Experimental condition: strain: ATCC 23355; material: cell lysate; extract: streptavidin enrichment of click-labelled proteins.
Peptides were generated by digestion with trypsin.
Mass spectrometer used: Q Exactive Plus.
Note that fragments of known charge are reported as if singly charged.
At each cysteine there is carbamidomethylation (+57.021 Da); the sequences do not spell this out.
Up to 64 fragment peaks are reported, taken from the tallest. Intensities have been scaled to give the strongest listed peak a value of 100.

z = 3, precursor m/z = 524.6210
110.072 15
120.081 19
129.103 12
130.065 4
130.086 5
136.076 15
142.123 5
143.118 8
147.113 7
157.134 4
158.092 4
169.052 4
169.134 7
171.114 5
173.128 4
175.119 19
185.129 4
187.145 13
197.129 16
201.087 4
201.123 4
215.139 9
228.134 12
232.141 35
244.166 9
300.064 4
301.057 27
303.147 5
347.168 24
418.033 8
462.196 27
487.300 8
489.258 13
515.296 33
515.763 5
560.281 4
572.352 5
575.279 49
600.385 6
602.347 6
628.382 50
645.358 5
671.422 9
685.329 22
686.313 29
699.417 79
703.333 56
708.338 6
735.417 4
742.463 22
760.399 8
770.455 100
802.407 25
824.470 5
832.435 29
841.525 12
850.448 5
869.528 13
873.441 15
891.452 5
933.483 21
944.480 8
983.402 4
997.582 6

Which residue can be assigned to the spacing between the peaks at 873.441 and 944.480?
Delta = 71.039; match: alanine (A) (residue mass 71.037).

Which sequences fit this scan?
RTGTVLAAVQLDDGR 99%

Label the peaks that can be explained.
int. AV-CO at 143.12, int. LA-CO at 157.13, b3²⁺ at 158.09, int. AV at 171.11, int. TV-CO at 173.13, y1 at 175.12, int. LA at 185.13, int. TV at 201.12, int. VQ at 228.13, y2 at 232.14, y3 at 347.17, y4 at 462.20, a5 at 487.30, b5 at 515.30, y5 at 575.28, a6 at 600.39, b6 at 628.38, a7 at 671.42, y6-H2O at 685.33, y6-NH3 at 686.31, b7 at 699.42, y6 at 703.33, a8 at 742.46, b8 at 770.46, y7 at 802.41, a9 at 841.53, b9 at 869.53, y8 at 873.44, y9 at 944.48, b10 at 997.58